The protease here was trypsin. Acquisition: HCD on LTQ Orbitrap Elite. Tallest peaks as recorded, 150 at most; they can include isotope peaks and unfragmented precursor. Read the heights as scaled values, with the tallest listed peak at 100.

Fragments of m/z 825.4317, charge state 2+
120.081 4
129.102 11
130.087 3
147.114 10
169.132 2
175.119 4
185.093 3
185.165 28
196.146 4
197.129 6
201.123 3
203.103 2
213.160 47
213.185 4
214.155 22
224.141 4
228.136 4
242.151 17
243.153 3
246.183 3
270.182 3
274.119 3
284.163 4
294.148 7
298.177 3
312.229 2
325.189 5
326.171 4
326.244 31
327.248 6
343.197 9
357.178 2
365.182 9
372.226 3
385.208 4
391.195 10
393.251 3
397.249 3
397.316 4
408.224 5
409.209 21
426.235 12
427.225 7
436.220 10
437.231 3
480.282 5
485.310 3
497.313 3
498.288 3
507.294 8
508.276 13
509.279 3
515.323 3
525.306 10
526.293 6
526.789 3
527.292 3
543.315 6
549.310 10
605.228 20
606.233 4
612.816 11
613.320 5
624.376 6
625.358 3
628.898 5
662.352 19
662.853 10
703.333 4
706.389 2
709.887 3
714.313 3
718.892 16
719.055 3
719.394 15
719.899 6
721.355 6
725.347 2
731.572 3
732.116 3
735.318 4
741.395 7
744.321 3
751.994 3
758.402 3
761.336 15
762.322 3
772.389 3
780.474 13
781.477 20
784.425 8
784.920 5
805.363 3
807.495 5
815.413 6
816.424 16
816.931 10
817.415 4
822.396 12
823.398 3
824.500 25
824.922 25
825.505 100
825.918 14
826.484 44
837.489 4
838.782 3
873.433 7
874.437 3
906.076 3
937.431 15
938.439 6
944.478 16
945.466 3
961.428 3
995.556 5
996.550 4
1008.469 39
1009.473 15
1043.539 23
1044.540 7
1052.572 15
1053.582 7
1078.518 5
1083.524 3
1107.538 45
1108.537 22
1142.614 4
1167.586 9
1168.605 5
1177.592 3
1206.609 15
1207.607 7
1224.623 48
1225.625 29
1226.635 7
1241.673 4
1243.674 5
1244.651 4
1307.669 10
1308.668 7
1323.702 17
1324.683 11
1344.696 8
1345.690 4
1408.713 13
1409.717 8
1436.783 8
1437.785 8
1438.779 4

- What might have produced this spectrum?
  QLTTVVADTGDIAAM(ox)K (confidence 90%)

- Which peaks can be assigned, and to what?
  147.114: y1
294.148: y2
365.182: y3
436.220: y4
549.310: y5
721.355: y7
822.396: y8
937.431: y9
1008.469: y10
1107.538: y11
1206.609: y12
1307.669: y13
1408.713: y14
242.151: b2
343.197: b3
543.315: b5
129.102: y1-H2O
130.087: y1-NH3
372.226: y4-CH4SO
485.310: y5-CH4SO
703.333: y7-H2O
758.402: y8-CH4SO
873.433: y9-CH4SO
1043.539: y11-CH4SO
1142.614: y12-CH4SO
1344.696: y14-CH4SO
224.141: b2-H2O
325.189: b3-H2O
326.171: b3-NH3
426.235: b4-H2O
427.225: b4-NH3
525.306: b5-H2O
526.293: b5-NH3
624.376: b6-H2O
625.358: b6-NH3
1083.524: b11-H2O
214.155: a2
515.323: a5
816.424: parent-H2O^2+
270.182: internal-VVA
357.178: internal-GDIA
385.208: internal-VVAD
243.153: b2 M+1
527.292: b5-NH3 M+1
816.931: parent-H2O^2+ M+1
823.398: y8 M+1
874.437: y9-CH4SO M+1
938.439: y9 M+1
1009.473: y10 M+1
1044.540: y11-CH4SO M+1
1108.537: y11 M+1
1207.607: y12 M+1
1308.668: y13 M+1
1345.690: y14-CH4SO M+1
1409.717: y14 M+1

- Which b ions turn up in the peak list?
  b2, b3 and b5.

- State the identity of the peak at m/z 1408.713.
  The ion y14 accounts for m/z 1408.713: the last 14 residues (TTVVADTGDIAAMK), charge 1+.

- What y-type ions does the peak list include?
  y1, y2, y3, y4, y5, y7, y8, y9, y10, y11, y12, y13 and y14.

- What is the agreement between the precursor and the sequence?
  We calculate m/z 825.4244, so the error is +8.9 ppm.